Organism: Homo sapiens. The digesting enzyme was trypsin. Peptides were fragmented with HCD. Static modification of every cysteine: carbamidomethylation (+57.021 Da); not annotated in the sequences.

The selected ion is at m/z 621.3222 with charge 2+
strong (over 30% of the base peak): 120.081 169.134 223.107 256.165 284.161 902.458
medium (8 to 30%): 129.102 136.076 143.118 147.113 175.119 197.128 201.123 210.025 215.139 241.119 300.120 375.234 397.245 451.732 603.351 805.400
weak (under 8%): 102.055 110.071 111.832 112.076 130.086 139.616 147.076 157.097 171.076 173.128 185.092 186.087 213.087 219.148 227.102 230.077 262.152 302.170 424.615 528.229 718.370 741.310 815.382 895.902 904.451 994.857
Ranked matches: {"[Acetyl]-TPVPSDIDISR": "confident"}
PTMs: acetylation on the N-terminus; Formula: C53H88N14O20; Error: -0.1 ppm; Explained intensity: 49%; Bonds covered: 8 of 10; Precursor neutral mass: 1240.630 Da
Annotation: {"y8": 902.458, "int. VPS": 284.161, "b2-18": 223.107, "y8^2": 451.732, "b2": 241.119, "y5": 603.351, "y3": 375.234, "y1": 175.119, "y7": 805.400, "int. PSD": 300.120, "y6": 718.370, "int. PSDID": 528.229, "y2": 262.152}